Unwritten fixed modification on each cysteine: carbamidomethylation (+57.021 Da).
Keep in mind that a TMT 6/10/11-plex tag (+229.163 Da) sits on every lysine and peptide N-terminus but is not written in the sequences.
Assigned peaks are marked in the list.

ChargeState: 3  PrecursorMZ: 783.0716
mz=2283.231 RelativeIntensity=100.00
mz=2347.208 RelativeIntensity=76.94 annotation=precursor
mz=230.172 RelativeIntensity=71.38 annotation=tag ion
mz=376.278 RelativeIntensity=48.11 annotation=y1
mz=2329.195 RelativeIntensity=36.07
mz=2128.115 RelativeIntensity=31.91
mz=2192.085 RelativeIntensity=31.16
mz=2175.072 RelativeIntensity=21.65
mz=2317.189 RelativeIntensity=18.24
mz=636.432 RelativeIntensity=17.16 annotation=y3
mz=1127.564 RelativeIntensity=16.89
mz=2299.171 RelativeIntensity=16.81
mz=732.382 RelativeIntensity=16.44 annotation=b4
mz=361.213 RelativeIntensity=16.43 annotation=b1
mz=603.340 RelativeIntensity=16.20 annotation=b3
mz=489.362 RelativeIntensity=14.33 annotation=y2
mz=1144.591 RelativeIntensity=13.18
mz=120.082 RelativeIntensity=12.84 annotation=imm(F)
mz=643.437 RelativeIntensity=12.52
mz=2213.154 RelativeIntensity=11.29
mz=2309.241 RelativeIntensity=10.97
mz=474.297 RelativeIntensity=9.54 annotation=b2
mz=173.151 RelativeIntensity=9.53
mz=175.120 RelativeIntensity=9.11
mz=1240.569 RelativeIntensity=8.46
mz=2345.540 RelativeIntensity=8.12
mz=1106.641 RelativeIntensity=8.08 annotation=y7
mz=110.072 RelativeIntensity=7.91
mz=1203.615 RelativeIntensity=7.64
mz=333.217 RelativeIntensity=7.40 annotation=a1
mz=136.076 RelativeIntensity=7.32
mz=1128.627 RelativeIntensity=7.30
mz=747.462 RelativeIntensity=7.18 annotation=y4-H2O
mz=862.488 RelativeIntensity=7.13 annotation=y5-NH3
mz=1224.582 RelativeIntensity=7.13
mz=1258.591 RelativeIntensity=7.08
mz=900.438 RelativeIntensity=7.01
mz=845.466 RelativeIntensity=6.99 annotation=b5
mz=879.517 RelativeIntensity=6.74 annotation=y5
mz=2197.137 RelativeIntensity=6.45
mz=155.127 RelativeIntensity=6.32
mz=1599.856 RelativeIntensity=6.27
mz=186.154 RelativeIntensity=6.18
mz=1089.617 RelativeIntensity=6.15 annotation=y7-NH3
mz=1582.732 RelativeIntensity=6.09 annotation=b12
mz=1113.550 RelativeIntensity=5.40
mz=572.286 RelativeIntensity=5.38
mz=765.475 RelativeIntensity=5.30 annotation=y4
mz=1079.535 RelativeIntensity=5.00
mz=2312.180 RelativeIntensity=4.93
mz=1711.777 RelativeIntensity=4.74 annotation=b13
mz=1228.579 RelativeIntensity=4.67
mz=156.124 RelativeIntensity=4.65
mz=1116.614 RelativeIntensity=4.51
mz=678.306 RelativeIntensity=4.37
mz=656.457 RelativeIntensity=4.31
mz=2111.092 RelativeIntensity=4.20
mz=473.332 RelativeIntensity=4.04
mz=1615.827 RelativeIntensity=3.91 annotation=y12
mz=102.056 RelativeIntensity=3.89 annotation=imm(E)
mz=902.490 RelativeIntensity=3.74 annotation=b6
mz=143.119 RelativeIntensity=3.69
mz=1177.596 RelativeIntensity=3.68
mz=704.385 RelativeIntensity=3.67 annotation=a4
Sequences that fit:
1) MLEEIGSVDNINEFIK with a potassium ion in place of a proton (+37.956 Da) (unlocalised) (probable, 90%)
From protein: Citrate synthase (cisY, Q0K8G2)
Taxon: Cupriavidus necator

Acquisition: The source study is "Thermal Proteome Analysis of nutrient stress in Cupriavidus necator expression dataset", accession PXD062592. Sampled organism(s): Cupriavidus necator H16. Peptides were generated by digestion with trypsin. Spectra from Q Exactive. Note that fragments of known charge are reported as if singly charged.